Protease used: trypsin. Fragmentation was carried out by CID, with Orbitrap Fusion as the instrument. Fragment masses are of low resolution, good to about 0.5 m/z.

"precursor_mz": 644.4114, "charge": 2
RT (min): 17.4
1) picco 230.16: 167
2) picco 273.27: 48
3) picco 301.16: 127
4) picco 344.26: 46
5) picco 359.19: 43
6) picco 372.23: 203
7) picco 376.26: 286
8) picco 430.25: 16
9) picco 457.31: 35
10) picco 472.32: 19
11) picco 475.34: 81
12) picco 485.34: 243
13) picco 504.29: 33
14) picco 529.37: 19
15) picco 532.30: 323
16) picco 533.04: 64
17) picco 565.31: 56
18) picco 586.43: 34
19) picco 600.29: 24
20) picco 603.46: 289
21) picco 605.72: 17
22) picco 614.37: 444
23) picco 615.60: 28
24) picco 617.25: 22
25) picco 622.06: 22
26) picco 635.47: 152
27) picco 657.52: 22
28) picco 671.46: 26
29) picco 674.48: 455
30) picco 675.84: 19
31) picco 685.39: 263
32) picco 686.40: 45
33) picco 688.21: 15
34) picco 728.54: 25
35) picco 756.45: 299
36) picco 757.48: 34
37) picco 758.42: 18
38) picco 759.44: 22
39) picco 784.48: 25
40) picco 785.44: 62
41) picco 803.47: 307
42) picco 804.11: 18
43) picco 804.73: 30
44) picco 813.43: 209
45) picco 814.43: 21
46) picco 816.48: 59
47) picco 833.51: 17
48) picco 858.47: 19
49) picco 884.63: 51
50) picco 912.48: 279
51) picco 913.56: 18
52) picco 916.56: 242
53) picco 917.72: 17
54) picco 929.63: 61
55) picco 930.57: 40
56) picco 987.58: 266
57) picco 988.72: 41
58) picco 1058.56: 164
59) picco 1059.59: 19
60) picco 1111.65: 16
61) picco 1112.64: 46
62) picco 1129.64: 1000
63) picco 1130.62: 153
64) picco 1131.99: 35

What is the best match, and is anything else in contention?
[+229.1629]-AALEAAGVK[+229.1629]
Certainty: 99%

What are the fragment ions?
a1 273.27, b1 301.16, a2 344.26, y1-NH3 359.19, b2 372.23, y1 376.26, y2 475.34, b3 485.34, y3 532.30, y4 603.46, b4 614.37, precursor-H2O(2+) 635.47, y5 674.48, b5 685.39, b5 13C 686.40, b6 756.45, b6 13C 757.48, y6 803.47, b7 813.43, b7 13C 814.43, b8 912.48, b8 13C 913.56, y7 916.56, y7 13C 917.72, y8 987.58, y8 13C 988.72